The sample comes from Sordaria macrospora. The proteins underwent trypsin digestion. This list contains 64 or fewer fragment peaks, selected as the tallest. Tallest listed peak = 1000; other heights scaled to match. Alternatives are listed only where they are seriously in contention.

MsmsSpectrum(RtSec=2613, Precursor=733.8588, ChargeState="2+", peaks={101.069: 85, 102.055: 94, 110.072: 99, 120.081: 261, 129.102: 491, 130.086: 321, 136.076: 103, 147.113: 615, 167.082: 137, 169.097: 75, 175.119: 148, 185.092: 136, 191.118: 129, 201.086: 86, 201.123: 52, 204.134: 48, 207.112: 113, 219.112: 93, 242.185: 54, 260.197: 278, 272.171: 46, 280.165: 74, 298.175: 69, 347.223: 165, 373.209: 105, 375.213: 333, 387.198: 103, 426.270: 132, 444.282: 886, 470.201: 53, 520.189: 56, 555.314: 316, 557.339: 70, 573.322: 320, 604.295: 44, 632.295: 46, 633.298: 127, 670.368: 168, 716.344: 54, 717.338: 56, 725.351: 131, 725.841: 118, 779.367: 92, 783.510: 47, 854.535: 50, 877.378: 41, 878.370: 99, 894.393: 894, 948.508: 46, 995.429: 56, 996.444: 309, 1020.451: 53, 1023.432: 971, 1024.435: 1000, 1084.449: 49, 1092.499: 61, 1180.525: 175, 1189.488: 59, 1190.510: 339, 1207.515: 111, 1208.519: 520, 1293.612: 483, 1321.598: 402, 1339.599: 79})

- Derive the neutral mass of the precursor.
  1465.703 Da [(m/z − 1.00728) × 2].

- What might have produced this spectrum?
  {"RAFPC(+57.02)FDEPSLK": "almost certain"}

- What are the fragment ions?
  102.06  imm E
120.08  imm F
129.10  y1-H2O+
130.09  y1-NH3+
147.11  y1+
167.08  internal PS-H2O
185.09  internal PS
191.12  internal AF-CO
201.12  internal SL
219.11  internal AF
242.19  y2-H2O+
260.20  y2+
280.17  internal PSL-H2O
298.18  internal PSL
347.22  y3+
375.21  b3+
426.27  y4-H2O+
444.28  y4+
520.19  internal PC(+57.02)FD
555.31  y5-H2O+
573.32  y5+
632.30  b5+
725.35  prec-NH3++
779.37  b6+
894.39  b7+
1023.43  b8+
1024.44  b8+ isotope
1092.50  y9+
1207.52  b10+

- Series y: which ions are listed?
  y1, y2, y3, y4, y5 and y9.

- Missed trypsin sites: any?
  Missed after R1; count 1.

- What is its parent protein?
  Aminopeptidase (SMACR_00380, A0A8S8ZP02), residues 249 to 260.